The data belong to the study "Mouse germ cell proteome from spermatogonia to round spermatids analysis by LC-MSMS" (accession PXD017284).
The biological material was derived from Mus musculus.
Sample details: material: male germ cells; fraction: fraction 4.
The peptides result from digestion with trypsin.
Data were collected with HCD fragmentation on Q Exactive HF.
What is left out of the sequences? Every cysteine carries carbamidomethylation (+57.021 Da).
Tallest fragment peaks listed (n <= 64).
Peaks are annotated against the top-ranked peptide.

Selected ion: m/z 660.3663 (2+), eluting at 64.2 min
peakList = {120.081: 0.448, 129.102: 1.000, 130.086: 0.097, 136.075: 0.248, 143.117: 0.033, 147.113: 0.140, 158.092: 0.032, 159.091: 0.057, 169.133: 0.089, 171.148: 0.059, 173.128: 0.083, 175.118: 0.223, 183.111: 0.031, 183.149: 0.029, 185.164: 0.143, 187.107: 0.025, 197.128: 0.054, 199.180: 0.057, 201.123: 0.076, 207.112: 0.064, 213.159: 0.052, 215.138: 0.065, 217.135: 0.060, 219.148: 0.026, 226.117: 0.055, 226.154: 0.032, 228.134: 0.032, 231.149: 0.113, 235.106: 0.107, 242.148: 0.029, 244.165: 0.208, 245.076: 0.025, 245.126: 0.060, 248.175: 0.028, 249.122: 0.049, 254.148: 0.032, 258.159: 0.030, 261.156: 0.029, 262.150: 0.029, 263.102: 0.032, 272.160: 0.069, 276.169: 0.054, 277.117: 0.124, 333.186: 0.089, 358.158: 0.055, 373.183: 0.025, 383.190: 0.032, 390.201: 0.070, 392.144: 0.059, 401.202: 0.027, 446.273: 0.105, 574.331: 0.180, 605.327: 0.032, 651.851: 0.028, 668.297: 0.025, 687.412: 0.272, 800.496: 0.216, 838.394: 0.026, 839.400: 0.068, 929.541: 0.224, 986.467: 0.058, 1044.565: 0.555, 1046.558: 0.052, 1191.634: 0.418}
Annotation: 120.081 -> imm. F, 158.092 -> y1-NH3, 175.118 -> y1, 235.106 -> int FD-CO, 242.148 -> int LQ, 245.076 -> int DE, 245.126 -> y2-NH3, 248.175 -> a2, 254.148 -> int LAS-H2O, 258.159 -> b2-H2O, 262.150 -> y2, 263.102 -> int FD, 272.160 -> int LAS, 276.169 -> b2, 333.186 -> y3, 358.158 -> int DEL, 373.183 -> b3-H2O, 392.144 -> int FDE, 446.273 -> y4, 574.331 -> y5, 651.851 -> precursor-NH3 2+, 687.412 -> y6, 800.496 -> y7, 929.541 -> y8, 1044.565 -> y9, 1191.634 -> y10
Ranked matches:
1. KFDELLQLASR: 99%
Modifications: none
Monoisotopic mass: 1318.7245 Da
Precursor error: -4.9 ppm
Intensity explained: 49%
Taxon: Mus musculus